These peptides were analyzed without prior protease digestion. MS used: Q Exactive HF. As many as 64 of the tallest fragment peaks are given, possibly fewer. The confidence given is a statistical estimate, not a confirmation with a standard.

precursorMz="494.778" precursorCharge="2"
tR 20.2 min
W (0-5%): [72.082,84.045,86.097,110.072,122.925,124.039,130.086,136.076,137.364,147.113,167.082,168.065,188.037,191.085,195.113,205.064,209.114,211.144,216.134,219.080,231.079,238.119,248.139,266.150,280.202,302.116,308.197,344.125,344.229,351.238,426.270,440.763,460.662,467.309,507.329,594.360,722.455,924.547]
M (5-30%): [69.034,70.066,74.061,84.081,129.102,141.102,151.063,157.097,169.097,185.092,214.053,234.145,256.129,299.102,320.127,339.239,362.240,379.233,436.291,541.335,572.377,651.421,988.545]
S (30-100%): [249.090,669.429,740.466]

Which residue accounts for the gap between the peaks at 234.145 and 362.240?
The step is 128.095; lysine (K) has residue mass 128.095 and matches it.

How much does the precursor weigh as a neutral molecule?
987.541 Da, obtained as 2 × (m/z − 1.00728).

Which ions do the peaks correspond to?
imm P	70.066
a1	74.061
imm K-NH3	84.081
imm L/I	86.097
y1-H2O	129.102
y1-NH3	130.086
int(AP-CO)	141.102
y1	147.113
int(AP)	169.097
b2-CH4SO	185.092
int(M[+15.9949]A-CO)	191.085
int(PP)	195.113
int(PI)	211.144
y2-H2O	216.134
int(M[+15.9949]A)	219.080
b2-H2O	231.079
y2	234.145
b2	249.090
b3-CH4SO	256.129
int(APP)	266.150
b3-H2O	302.116
int(PPI)	308.197
b3	320.127
int(PIK)	339.239
y3-H2O	344.229
y3	362.240
int(APPI)	379.233
int(PIKS)	426.270
int(PPIK)	436.291
y5	572.377
y6-H2O	651.421
y6	669.429
y7-H2O	722.455
y7	740.466
prec	988.545

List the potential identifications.
TM[+15.9949]APPIKSK, probability 99%

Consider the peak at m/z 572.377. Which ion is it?
m/z 572.377 is labelled y5, which refers to the last 5 residues (PIKSK), charge 1+.

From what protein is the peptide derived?
Ras and Rab interactor 2 (RIN2, Q8WYP3), residues 472 to 480.

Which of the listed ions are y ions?
y1, y2, y3, y5, y6 and y7.

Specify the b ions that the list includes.
b2 and b3.